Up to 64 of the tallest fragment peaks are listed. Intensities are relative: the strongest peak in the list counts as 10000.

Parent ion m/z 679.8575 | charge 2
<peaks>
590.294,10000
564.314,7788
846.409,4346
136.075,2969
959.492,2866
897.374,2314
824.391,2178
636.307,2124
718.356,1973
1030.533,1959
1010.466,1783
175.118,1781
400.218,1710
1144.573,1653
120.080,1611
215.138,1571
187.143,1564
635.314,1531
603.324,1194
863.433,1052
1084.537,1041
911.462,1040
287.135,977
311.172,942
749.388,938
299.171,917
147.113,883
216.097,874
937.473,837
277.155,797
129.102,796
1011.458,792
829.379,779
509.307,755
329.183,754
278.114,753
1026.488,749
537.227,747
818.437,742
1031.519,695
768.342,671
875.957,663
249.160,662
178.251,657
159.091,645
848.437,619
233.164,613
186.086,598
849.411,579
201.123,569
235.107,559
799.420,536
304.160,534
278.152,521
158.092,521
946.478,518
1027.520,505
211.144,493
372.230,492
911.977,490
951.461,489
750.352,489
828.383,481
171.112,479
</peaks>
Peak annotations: [(175.118, "y1+ +R"), (304.160, "y2+ +E"), (603.324, "y4+ +WI"), (718.356, "y5+ +D"), (846.409, "y6+ +Q"), (959.492, "y7+ +I"), (1030.533, "y8+ +A"), (1144.573, "y9+ +N"), (215.138, "b2+ +LT"), (329.183, "b3+ +N"), (400.218, "b4+ +A"), (158.092, "y1-NH3+"), (287.135, "y2-NH3+"), (829.379, "y6-NH3+"), (311.172, "b3-H2O+"), (187.143, "a2+"), (299.171, "int. NAI"), (159.091, "imm. W")]
Best hit: LTNAIQDWIER (99%)
Formula: C60H95N17O19
Precursor mass error: +1.1 ppm
Residues the ladder does not order: L1-T2, W8-I9

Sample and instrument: Experimental condition: organism: Saccharomyces cerevisiae. Digest: trypsin. Precursor fragmentation: HCD.